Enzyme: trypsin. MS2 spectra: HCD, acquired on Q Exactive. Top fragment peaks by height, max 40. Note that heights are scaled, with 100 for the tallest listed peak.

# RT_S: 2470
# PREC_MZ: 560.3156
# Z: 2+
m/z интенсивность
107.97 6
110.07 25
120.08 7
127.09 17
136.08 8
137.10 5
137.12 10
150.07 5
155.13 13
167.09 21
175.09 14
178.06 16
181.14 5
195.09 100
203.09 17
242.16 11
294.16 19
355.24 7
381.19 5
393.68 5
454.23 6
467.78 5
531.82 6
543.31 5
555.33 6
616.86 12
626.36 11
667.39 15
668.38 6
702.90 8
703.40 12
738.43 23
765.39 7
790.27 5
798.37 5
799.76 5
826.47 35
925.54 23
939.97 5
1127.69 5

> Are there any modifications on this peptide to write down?
Yes. Mods: a heavy SILAC label on K11.

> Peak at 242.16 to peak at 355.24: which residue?
The residue matching the gap of 113.08 is leucine or isoleucine (L/I), residue mass 113.08.

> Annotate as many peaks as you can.
mz,ion
110.07,Imm-H
137.12,y1-H2O
155.13,y1
167.09,a2
195.09,b2
242.16,y2
294.16,b3
355.24,y3
381.19,b4
555.33,y5
626.36,y6
765.39,b8
826.47,y8
925.54,y9

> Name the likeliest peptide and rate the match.
GHVSLAAELSK[+8.0142], 99%